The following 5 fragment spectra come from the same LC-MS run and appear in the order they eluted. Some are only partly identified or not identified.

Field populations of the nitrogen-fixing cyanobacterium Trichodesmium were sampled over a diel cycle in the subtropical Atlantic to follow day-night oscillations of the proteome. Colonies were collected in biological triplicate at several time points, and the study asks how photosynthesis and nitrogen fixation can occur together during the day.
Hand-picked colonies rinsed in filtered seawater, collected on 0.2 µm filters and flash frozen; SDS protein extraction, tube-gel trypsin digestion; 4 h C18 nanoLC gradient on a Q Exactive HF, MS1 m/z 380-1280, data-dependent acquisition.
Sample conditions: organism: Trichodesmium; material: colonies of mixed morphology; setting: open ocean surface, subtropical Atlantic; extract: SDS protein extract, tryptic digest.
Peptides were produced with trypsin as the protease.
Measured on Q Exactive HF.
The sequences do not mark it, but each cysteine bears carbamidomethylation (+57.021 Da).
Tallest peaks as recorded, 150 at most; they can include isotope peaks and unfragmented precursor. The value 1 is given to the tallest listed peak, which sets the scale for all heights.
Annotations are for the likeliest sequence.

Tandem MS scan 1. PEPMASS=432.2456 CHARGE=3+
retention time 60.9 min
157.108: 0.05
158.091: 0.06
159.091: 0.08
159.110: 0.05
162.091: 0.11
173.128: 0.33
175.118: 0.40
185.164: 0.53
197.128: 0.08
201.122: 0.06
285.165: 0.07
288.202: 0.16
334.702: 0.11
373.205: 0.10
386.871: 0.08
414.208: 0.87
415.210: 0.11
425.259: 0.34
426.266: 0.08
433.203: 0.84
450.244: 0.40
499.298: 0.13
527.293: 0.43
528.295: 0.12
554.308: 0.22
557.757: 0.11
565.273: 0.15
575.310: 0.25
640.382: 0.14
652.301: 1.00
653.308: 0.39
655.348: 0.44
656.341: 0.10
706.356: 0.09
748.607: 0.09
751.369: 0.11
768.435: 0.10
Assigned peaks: y2 +VR(+14.02) (288.202), y3 +H (425.259), y4 +E (554.308), y5 +T (655.348), y6 +L (768.435), b2 +RQ (285.165), b3 +E (414.208), b4 +I (527.293), b5 +L (640.382), a4 (499.298), b3 13C (415.210), y3 13C (426.266), b4 13C (528.295)
Rank 1: RQEILTEHVR(+14.02), probability 35% or RQEILTE(+14.02)HVR, probability 20%
Positional isomers that this scan does not fully resolve.
Measured neutral mass: 1293.715 Da

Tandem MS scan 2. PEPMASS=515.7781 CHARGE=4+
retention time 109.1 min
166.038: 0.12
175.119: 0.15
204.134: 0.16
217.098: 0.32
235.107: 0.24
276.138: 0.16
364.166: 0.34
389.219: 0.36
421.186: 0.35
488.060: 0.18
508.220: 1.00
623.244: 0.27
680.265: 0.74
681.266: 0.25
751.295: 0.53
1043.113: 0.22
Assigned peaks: y2 +GK (204.134), y3 +C (364.166), y4 +G (421.186), y5 +S (508.220), y6 +D (623.244), y7 +G (680.265), y8 +A (751.295), y7 13C (681.266)
Rank 1: MKKPDKVVLIGVAGDSGCGK as its M+1 isotope, probability 90%
Backbone bonds with an ion: 7 of 19 | Measured neutral mass: 2059.083 Da (M+1 peak)

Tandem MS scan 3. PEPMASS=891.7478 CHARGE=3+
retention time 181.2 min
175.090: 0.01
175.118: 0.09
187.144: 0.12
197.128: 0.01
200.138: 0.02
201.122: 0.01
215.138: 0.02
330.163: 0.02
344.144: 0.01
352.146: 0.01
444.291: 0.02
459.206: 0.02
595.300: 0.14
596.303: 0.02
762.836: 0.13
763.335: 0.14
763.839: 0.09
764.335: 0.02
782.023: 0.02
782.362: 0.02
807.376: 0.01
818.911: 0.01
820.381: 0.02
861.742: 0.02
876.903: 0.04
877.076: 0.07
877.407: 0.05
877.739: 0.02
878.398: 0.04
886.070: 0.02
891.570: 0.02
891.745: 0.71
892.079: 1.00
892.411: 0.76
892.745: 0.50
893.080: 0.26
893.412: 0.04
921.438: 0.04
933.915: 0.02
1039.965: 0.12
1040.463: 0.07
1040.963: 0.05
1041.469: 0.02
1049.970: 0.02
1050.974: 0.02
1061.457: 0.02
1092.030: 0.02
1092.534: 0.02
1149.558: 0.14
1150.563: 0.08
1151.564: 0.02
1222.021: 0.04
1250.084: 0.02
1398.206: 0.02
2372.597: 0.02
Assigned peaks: y1 +R (175.118), y4 +CFI (595.300), y6 +PD (807.376), y12++ (762.836), y19+++ (782.023), b2 +TI (215.138), b3 +D (330.163), b4 +E (459.206), b10 (1149.558), b15++ (876.903), b16++ +N (933.915), b18++ +PD (1039.965), y17-NH3++ (1049.970), b2-H2O (197.128), a2 (187.144), precursor-NH3+++ (886.070), precursor+++ (891.745), internal-DEV (344.144), y4 13C (596.303), y12++ 13C (763.335), y12++ 13C2 (763.839), y12++ 13C3 (764.335), y19+++ 13C (782.362), b15++ 13C (877.407), precursor+++ 13C (892.079), precursor+++ 13C2 (892.411), precursor+++ 13C3 (892.745), b18++ 13C (1040.463), b18++ 13C2 (1040.963), b18++ 13C3 (1041.469), b10 13C (1150.563), b10 13C2 (1151.564)
Rank 1: TIDEVLVEIDACRSENPDCFIR plus a sodium ion in place of a proton (+21.982 Da), site not determined, probability 40%
Measured neutral mass: 2672.222 Da

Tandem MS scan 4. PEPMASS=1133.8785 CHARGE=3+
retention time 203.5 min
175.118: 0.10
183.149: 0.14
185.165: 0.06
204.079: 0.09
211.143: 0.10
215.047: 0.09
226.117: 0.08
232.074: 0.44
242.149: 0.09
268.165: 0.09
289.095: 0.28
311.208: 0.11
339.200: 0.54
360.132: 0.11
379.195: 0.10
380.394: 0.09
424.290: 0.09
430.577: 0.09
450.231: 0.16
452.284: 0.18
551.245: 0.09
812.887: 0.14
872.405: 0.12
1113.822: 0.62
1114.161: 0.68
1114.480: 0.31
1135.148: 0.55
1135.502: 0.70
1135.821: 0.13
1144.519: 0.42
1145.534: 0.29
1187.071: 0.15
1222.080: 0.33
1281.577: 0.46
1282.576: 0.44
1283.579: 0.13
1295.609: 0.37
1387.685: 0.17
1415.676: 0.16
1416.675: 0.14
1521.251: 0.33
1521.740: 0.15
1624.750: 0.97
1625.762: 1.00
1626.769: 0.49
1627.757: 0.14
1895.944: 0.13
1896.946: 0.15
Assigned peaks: y1 +R (175.118), y7 (872.405), y10 +GSQ (1144.519), y11 +H (1281.577), y14 +PFV (1624.750), y14++ (812.887), y27++ (1415.676), b2 +AC (232.074), b3 +Q (360.132), a2 (204.079), internal-LGA (242.149), internal-PLG (268.165), internal-QPL (339.200), internal-PLGAI (452.284), y11 13C (1282.576), y11 13C2 (1283.579), y14 13C (1625.762), y14 13C2 (1626.769)
Rank 1: ACQPLGAIFAAAGFEGTLPFVHGSQGCVAYFR, probability 90%
Backbone bonds with an ion: 8 of 31 | Measured neutral mass: 3398.614 Da

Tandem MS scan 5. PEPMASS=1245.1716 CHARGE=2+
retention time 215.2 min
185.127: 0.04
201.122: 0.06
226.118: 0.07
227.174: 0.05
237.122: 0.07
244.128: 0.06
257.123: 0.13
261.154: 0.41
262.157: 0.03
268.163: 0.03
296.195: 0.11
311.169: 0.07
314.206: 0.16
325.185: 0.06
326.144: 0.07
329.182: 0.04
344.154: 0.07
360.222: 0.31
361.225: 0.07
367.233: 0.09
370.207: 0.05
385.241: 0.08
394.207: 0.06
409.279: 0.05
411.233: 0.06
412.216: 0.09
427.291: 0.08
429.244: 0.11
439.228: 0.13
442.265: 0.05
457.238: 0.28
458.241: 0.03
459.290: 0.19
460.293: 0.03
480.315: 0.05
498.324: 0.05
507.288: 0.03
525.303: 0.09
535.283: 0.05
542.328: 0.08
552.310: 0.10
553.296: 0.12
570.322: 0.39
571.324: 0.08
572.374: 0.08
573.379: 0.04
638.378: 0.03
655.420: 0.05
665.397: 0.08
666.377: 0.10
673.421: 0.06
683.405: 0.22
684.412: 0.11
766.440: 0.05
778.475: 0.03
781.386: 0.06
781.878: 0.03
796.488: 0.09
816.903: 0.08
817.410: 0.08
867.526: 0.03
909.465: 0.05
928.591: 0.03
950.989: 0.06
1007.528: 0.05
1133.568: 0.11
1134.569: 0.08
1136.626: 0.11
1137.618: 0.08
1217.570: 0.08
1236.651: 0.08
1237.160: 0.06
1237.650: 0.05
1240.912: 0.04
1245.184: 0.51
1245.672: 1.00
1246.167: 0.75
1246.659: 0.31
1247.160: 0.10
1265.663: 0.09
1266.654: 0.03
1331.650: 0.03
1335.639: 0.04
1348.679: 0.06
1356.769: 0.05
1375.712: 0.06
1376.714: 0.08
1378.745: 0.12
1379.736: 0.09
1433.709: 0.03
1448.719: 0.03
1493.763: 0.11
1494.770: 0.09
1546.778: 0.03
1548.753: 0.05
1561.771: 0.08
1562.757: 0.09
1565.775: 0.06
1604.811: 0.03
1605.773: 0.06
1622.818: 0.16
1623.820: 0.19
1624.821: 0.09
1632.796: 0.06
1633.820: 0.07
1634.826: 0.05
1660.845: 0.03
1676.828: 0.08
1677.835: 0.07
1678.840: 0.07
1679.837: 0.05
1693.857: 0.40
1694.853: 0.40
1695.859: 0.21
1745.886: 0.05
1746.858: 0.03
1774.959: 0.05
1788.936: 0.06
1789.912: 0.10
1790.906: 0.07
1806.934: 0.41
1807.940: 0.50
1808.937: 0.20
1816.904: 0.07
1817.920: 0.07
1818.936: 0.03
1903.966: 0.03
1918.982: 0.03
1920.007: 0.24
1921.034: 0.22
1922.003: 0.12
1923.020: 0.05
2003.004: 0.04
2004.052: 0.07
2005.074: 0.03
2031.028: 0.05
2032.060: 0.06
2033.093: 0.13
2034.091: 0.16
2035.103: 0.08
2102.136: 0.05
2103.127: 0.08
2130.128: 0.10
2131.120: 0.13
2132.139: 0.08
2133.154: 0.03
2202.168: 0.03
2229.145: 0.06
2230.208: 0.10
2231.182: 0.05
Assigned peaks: y2 +NK (261.154), y3 +V (360.222), y4 +V (459.290), y5 +L (572.374), y6 +T (673.421), y12 (1265.663), y13 +I (1378.745), y14 +D (1493.763), y15 +E (1622.818), y16 +A (1693.857), y17 +I (1806.934), y18 +I (1920.007), y19 +L (2033.093), b3 +AGQ (257.123), b4 +S (344.154), b5 +L (457.238), b6 +L (570.322), b7 +I (683.405), b8 +I (796.488), b9 +A (867.526), b13 (1375.712), b15 +GE (1561.771), b16 +A (1632.796), b17 +L (1745.886), b18 +A (1816.904), b20 +TL (2031.028), b21 +V (2130.128), y2-NH3 (244.128), y4-NH3 (442.265), y15-H2O (1604.811), y15-NH3 (1605.773), y16-NH3 (1676.828), y17-H2O (1788.936), y17-NH3 (1789.912), b4-H2O (326.144), b5-H2O (439.228), b6-H2O (552.310), b6-NH3 (553.296), b7-H2O (665.397), b7-NH3 (666.377), b8-H2O (778.475), a5 (429.244), a6 (542.328), a21 (2102.136), precursor-NH3++ (1236.651), internal-IA (185.127), internal-SL (201.122), internal-LL (227.174), internal-SLL-H2O (296.195), internal-QSL-H2O (311.169), internal-SLL (314.206), internal-QSL (329.182), internal-ATLV (385.241), internal-SLLI (427.291), y2 13C (262.157), y3 13C (361.225), b5 13C (458.241), y4 13C (460.293), b6 13C (571.324), y5 13C (573.379), b7 13C (684.412), precursor-NH3++ 13C (1237.160), b13 13C (1376.714), y14 13C (1494.770), y15 13C (1623.820), y15 13C2 (1624.821), y16-NH3 13C (1677.835), y16-NH3 13C2 (1678.840), y16-NH3 13C3 (1679.837), y16 13C (1694.853), y16 13C2 (1695.859), y17-NH3 13C (1790.906), y17 13C (1807.940), y17 13C2 (1808.937), b18 13C (1817.920), b18 13C2 (1818.936), y19 13C (2034.091), y19 13C2 (2035.103), a21 13C (2103.127), b21 13C (2131.120), b21 13C2 (2132.139), b21 13C3 (2133.154)
Rank 1: AGQSLLIIAEDIEGEALATLVVNK with a sodium ion in place of a proton (+21.982 Da); the site is not settled, probability 90%
Measured neutral mass: 2488.329 Da